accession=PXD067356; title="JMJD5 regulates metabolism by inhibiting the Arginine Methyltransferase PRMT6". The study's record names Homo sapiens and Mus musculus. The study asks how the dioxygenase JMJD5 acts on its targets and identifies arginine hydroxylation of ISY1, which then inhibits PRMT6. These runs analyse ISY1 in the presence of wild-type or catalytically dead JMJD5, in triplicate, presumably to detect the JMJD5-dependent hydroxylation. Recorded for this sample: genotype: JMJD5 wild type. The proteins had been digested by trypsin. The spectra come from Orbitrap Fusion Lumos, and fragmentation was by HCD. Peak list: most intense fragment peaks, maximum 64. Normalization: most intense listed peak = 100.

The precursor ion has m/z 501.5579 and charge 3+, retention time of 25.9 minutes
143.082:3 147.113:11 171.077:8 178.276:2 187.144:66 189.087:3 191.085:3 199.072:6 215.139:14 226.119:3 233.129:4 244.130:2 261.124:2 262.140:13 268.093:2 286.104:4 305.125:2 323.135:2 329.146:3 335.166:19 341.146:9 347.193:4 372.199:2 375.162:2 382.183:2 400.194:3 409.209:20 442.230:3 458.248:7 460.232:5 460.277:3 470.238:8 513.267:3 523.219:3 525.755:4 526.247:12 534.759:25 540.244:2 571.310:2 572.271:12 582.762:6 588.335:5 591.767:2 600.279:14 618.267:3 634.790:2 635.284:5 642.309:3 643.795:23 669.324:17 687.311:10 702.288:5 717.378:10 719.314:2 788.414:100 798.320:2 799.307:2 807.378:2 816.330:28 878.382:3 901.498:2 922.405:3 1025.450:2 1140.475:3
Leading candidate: ESSMERNPYFDK
Match confidence: confident
Modifications: none | Monoisotopic mass: 1501.6507 Da | Precursor error: +0.7 ppm | Matched intensity: 46% | Backbone bonds with an ion: 10 of 11 | Precursor neutral mass: 1501.652 Da
Fragment assignments:
ion	m/z
b7-18	816.330
y8(2+)	534.759
y10(2+)	643.795
y3	409.209
y5(2+)	335.166
y5	669.324
y9(2+)	600.279
y2	262.140
y8-17(2+)	526.247
y4	572.271
y1	147.113
y11(2+)	687.311
y7(2+)	470.238
b2-18	199.072
y10-17(2+)	635.284
b6-18	702.288
y8-18(2+)	525.755
internal PY-28	233.129
b3-18	286.104
internal ERN	400.194
a2	189.087
internal PYFD	523.219
internal PY	261.124
y2-18	244.130
y10-18(2+)	634.790
y9-17(2+)	591.767
internal ERN-18	382.183
Further peaks fit a co-eluting peptide: TIAEQLAEK, 2+, precursor 501.78. Ions: b2 215.139, y3 347.193, y4 460.277, y5 588.335, y6 717.378, y7 788.414, y8 901.498